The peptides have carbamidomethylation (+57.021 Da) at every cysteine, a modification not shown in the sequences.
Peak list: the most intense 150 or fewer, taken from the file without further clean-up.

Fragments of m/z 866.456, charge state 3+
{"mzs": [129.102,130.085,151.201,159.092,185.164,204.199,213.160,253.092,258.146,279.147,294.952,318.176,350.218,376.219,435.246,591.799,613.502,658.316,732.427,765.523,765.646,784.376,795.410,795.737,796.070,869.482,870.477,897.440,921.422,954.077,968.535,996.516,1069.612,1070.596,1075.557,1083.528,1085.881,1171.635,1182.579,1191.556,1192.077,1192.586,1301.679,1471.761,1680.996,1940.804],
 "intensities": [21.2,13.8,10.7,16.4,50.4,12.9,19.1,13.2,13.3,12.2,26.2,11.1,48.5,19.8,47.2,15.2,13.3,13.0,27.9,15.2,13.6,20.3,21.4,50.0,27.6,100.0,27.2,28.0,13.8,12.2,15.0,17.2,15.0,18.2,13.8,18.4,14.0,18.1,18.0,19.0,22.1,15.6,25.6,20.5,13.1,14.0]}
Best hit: VIHDN[Deamidated]FGIVEGLMTTVHAITATQK isolated at M+1, probability 90%
Mods: deamidation on N5; Calculated monoisotopic mass: 2595.3367 Da; Intensity explained: 56%; Cleavages seen: 13 of 23; Protein match: Glyceraldehyde-3-phosphate dehydrogenase (GAPDH, P04406); Location: 163-186; Taxon: Homo sapiens; Order not shown by the fragments: V1-I2, D4-G7, E10-G11, M13-T14, A18-T20, T22-K24
Matched peaks: 869.482 y8, 185.164 a2, 350.218 b3, 435.246 y8++, 897.440 b8, 732.427 y7, 870.477 y8 iso1, 1301.679 y12, 129.102 y1-H2O, 784.376 b7, 376.219 y3, 213.160 b2, 1182.579 b11, 996.516 b9, 591.799 b11++, 1069.612 y10, 968.535 y9, 1075.557 b20++, 130.085 y1-NH3, 258.146 y2-NH3, 253.092 internal-HD

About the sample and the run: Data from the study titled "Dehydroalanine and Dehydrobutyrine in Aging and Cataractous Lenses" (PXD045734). In terms of species, the sample is from Homo sapiens. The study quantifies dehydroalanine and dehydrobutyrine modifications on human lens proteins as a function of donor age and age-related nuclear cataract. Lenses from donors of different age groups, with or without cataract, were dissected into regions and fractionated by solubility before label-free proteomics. Conditions of this sample: material: lens fiber cells; extract: urea-insoluble fraction; lens region: cortex. Enzyme: trypsin. Acquisition: HCD on Q Exactive.